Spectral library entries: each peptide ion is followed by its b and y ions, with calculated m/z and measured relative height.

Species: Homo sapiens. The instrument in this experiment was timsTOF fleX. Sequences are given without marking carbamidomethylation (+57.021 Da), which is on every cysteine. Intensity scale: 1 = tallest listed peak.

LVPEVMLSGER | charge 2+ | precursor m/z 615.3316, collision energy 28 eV
361.183/0.32 y3
448.215/0.49 y4
538.324/0.07 b5
561.299/0.31 y5
669.364/0.14 b6
692.340/0.71 y6
782.448/0.22 b7
791.408/1.00 y7
869.480/0.27 b8
920.451/0.38 y8
1017.503/0.97 y9

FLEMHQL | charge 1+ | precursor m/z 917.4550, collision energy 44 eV
390.202/1.00 b3
397.219/0.80 y3
528.260/0.69 y4
657.302/0.97 y5
658.302/0.84 b5
786.360/0.72 b6

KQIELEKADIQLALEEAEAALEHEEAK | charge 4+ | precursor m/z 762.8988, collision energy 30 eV
470.777/0.50 b8^2
476.235/0.26 y4
499.251/1.00 y9^2
528.290/0.37 b9^2
584.832/0.55 b10^2
613.294/0.47 y5
648.862/0.59 b11^2
663.812/0.43 y12^2
705.404/0.45 b12^2
740.922/0.72 b13^2
741.414/0.85 b6
742.337/0.34 y6
784.876/0.30 y14^2
797.464/0.61 b14^2
820.394/0.57 y15^2
855.421/0.52 y7
861.985/0.41 b15^2
876.936/0.42 y16^2
926.458/0.43 y8
926.507/0.54 b16^2
940.965/0.35 y17^2
962.025/0.47 b17^2
997.495/0.29 y9
997.508/0.63 y18^2
1090.540/0.45 y20^2
1097.584/0.29 b20^2
1126.537/0.06 y10
1168.657/0.68 b10
1296.716/0.38 b11

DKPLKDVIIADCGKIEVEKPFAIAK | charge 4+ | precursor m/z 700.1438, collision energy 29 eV
244.129/0.77 b2
398.732/0.81 b7^2
454.266/0.46 b4
455.274/0.54 b8^2
501.803/0.41 y9^2
646.392/0.44 y6
697.388/0.61 b6
715.424/0.35 y13^2
774.487/0.38 y7
795.440/0.73 y14^2
796.456/0.59 b7
888.472/0.70 y16^2
898.485/0.34 b16^2
903.530/0.21 y8
909.540/0.52 b8
945.014/1.00 y17^2
948.019/0.73 b17^2
1002.598/0.30 y9
1012.540/0.84 b18^2
1076.588/0.39 b19^2
1131.641/0.38 y10
1172.651/0.37 y21^2
1234.167/0.31 b22^2
1244.725/0.39 y11

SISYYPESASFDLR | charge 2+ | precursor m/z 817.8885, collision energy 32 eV
288.155/0.20 b3
288.203/0.28 y2
403.230/0.31 y3
451.219/0.24 b4
614.282/0.50 b5
637.330/0.18 y5
708.367/0.33 y6
711.335/0.11 b6
795.400/0.12 y7
840.377/0.23 b7
924.442/0.21 y8
927.409/0.18 b8
1021.495/1.00 y9
1085.479/0.12 b10
1184.558/0.23 y10
1347.574/0.20 b12
1347.622/0.21 y11
1434.654/0.17 y12

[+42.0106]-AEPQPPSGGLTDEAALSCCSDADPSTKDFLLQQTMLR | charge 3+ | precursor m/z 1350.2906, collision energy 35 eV
468.209/0.34 b4
648.350/0.83 y5
749.346/0.82 b7
776.408/0.65 y6
889.492/0.59 y7
1329.122/1.00 y23^2
1463.665/0.45 b15

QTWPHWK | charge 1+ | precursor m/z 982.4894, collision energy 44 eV
513.246/0.38 b4
567.304/1.00 y4
650.305/0.49 b5
753.383/0.32 y5
836.384/0.25 b6
854.431/0.69 y6

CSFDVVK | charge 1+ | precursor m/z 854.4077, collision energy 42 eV
345.250/1.00 y3
460.277/0.74 y4
510.165/0.49 b4
607.345/0.60 y5
609.234/0.79 b5
708.302/0.77 b6

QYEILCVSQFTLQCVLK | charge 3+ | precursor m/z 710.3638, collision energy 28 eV
359.265/0.24 y3
504.781/1.00 y8^2
519.296/0.44 y4
534.256/0.18 b4
612.326/0.57 y10^2
647.340/0.31 b5
647.354/0.79 y5
760.439/0.92 y6
807.371/0.24 b6
861.486/0.40 y7
906.439/0.65 b7
993.471/0.35 b8
1001.013/0.46 y16^2
1008.555/0.54 y8
1121.530/0.28 b9
1136.613/0.36 y9
1223.645/0.37 y10

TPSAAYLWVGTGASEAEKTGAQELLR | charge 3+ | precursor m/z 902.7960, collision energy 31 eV
357.177/0.72 b4
428.214/0.14 b5
591.277/0.82 b6
704.361/0.76 b7
786.447/0.62 y7
887.495/0.65 y8
989.481/0.58 b20^2
989.509/0.29 b9
1002.013/1.00 y19^2
1140.087/0.82 y21^2

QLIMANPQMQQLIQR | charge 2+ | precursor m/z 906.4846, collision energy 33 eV
486.274/0.62 b4
529.346/0.56 y4
557.312/0.81 b5
657.404/1.00 y5
671.354/0.84 b6
785.463/0.31 y6
896.466/0.69 b8
916.503/0.50 y7
1141.615/0.88 y9
1255.658/0.16 y10
1283.624/0.14 b11
1326.695/0.14 y11
1457.735/0.48 y12

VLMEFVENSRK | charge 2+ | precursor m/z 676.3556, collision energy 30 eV
344.200/0.69 b3
390.246/0.57 y3
473.243/0.73 b4
504.289/0.53 y4
620.311/0.37 b5
633.331/0.25 y5
732.400/0.93 y6
879.468/1.00 y7
1008.511/0.31 y8
1139.551/0.50 y9

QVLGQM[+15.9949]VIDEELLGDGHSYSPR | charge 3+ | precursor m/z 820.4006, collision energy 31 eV
522.267/0.40 y4
526.298/0.47 b5
601.302/0.51 y11^2
609.299/0.56 y5
967.452/0.46 y17^2
975.428/0.53 y9
1059.992/1.00 y19^2
1116.534/0.53 y20^2
1201.596/0.44 y11
1371.682/0.38 b12

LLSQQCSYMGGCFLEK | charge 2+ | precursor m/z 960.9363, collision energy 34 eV
442.266/0.55 b4
536.308/0.98 y4
570.325/0.40 b5
696.339/0.49 y5
730.355/0.65 b6
753.360/0.37 y6
810.381/1.00 y7
817.387/0.32 b7
941.422/0.32 y8
980.451/0.34 b8
1104.485/0.72 y9
1111.491/0.47 b9
1168.513/0.46 b10
1225.534/0.31 b11
1532.633/0.33 b13